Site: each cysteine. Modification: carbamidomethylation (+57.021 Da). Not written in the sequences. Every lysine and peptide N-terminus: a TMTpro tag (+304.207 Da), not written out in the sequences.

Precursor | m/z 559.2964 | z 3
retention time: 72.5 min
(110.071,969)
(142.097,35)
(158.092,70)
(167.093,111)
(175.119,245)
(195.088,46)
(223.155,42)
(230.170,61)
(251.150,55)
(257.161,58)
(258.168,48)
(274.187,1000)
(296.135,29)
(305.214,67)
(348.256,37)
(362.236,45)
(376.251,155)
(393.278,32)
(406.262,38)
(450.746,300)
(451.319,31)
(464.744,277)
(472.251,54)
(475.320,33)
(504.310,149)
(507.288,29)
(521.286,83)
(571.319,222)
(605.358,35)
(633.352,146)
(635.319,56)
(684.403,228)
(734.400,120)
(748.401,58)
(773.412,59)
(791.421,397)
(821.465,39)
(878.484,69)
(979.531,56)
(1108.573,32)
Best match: AQETGHLVM(+15.99)DVR
Confidence: 99%
Could also be: n/a
Modified residues: oxidation on M9
Elemental formula: C64[13C]7H119N19[15N]2O23S
Theoretical neutral mass: 1674.8684 Da
Precursor mass error: -0.6 ppm
Explained intensity: 88%
Cleavages seen: 9 of 11
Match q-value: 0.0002
Protein match: LIM domain only protein 7 (LMO7, Q8WWI1)
Species: Homo sapiens
Neutral mass: 1674.867 Da
Fragment ions:
274.187 y2
110.071 Imm-H
791.421 b5
464.744 b6^2+
175.119 y1
684.403 y6-CH4SO
571.319 y5-CH4SO
376.251 b1
504.310 b2
633.352 b3
734.400 b4
167.093 internal-GH-CO
521.286 b7^2+
158.092 y1-NH3
878.484 y8-CH4SO
305.214 tag ion
773.412 b5-H2O
748.401 y6
257.161 y2-NH3
635.319 y5
979.531 y9-CH4SO
251.150 internal-HL
472.251 y4-CH4SO
195.088 internal-GH
223.155 internal-HL-CO
821.465 y7-CH4SO
348.256 a1
605.358 a3
1108.573 y10-CH4SO
296.135 internal-TGH

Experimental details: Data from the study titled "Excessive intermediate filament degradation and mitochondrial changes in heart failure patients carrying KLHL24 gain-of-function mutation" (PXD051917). Sample origin: Homo sapiens. Protein digestion was performed with trypsin. Setup: Orbitrap Exploris 480, HCD.